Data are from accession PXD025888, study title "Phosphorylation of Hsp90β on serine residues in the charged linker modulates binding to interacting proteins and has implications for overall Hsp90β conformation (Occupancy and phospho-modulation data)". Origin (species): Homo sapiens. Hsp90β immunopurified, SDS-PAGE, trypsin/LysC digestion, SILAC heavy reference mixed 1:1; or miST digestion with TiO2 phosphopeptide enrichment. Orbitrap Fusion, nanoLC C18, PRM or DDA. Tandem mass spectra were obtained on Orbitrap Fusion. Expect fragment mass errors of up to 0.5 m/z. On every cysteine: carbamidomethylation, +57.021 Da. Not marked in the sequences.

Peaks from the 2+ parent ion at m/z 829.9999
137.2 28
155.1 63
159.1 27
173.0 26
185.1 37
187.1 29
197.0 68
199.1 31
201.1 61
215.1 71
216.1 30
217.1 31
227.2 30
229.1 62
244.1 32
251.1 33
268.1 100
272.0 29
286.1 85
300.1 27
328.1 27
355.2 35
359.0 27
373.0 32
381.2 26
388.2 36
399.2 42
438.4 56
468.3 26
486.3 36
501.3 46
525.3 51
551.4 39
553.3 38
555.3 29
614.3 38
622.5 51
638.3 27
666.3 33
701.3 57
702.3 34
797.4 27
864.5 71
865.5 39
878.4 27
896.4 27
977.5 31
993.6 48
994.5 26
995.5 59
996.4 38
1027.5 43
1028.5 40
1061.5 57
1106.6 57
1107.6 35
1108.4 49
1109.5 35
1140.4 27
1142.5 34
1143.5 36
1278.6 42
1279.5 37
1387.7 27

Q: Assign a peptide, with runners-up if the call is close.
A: SALSGHLETVILGLLK[Label:13C(6)15N(2)]
Match confidence: secure

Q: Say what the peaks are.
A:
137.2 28 ?
155.1 63 y1
159.1 27 b2
173.0 26 ?
185.1 37 ?
187.1 29 ?
197.0 68 ?
199.1 31 ?
201.1 61 ?
215.1 71 ?
216.1 30 ?
217.1 31 ?
227.2 30 ?
229.1 62 ?
244.1 32 a3
251.1 33 ?
268.1 100 y2
272.0 29 b3
286.1 85 ?
300.1 27 ?
328.1 27 ?
355.2 35 ?
359.0 27 b4
373.0 32 ?
381.2 26 y3
388.2 36 ?
399.2 42 ?
438.4 56 y4
468.3 26 ?
486.3 36 ?
501.3 46 ?
525.3 51 ?
551.4 39 y5
553.3 38 b6
555.3 29 b11^2+
614.3 38 ?
622.5 51 y11^2+
638.3 27 a7
666.3 33 b7
701.3 57 ?
702.3 34 ?
797.4 27 ?
864.5 71 y8
865.5 39 y8 isotope
878.4 27 b9-18
896.4 27 b9
977.5 31 b10-18
993.6 48 y9
994.5 26 y9 isotope
995.5 59 b10
996.4 38 b10 isotope
1027.5 43 ?
1028.5 40 ?
1061.5 57 ?
1106.6 57 y10
1107.6 35 y10 isotope
1108.4 49 b11
1109.5 35 b11 isotope
1140.4 27 ?
1142.5 34 ?
1143.5 36 ?
1278.6 42 b13
1279.5 37 b13 isotope
1387.7 27 y13

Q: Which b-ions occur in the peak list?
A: b2, b3, b4, b6, b7, b9, b10, b11 and b13.